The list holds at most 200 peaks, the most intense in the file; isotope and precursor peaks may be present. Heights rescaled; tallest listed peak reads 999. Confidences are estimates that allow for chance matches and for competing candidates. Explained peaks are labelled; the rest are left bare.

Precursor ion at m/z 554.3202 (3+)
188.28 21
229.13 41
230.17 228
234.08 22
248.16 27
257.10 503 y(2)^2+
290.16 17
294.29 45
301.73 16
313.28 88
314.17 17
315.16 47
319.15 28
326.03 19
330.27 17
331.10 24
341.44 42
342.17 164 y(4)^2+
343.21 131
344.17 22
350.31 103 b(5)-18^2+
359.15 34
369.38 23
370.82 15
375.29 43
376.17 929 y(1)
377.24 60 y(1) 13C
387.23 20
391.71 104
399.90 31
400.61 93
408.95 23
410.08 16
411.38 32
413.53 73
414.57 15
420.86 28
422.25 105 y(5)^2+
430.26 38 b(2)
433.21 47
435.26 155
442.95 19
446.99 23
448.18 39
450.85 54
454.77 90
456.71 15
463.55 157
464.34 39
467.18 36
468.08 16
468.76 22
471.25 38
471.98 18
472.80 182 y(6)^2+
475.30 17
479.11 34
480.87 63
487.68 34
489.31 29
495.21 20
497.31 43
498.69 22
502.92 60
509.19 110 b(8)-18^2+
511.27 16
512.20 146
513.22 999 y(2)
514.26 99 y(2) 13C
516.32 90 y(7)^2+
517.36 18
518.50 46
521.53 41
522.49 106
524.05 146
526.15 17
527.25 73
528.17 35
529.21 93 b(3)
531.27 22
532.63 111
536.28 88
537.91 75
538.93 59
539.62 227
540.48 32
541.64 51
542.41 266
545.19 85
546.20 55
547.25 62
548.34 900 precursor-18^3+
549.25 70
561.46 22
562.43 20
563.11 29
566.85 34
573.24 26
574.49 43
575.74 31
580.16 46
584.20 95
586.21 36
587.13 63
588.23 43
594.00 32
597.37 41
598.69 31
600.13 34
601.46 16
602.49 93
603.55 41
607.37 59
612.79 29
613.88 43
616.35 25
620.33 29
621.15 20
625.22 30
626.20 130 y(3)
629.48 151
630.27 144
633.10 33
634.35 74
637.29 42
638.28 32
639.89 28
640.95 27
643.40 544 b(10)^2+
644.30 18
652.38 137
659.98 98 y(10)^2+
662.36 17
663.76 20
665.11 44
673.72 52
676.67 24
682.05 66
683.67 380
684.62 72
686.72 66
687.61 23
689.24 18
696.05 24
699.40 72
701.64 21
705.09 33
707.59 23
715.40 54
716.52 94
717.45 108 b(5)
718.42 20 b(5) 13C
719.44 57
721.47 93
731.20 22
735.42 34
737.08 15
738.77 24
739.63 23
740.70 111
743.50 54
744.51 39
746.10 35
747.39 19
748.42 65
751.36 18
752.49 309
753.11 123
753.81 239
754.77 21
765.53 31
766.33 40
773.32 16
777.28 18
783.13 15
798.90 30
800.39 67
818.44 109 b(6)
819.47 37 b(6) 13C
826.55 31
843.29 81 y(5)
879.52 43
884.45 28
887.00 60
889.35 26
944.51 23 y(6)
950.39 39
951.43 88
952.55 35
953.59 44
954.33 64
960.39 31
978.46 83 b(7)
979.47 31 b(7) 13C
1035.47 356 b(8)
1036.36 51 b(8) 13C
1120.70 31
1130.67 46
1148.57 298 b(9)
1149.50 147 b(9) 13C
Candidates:
1. [TMT6plex]-LSVTSTC[Carbamidomethyl]GLHK[TMT6plex]: 99%
Modifications: a TMT 6/10/11-plex tag on the N-terminus, carbamidomethylation on C7 and a TMT 6/10/11-plex tag on K11 | Chemical formula: C66[13C]8H127N17[15N]2O21S | Theoretical neutral mass: 1659.9384 Da | Error: +0.2 ppm | Bond coverage: 10 of 10 | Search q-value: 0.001 | Order not shown by the fragments: none

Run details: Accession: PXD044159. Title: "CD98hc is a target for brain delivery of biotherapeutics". The biological source of the sample is Homo sapiens. Protein cleavage by trypsin. MS/MS on Orbitrap Fusion, fragmentation by CID. Fragment tolerance: 0.5 m/z.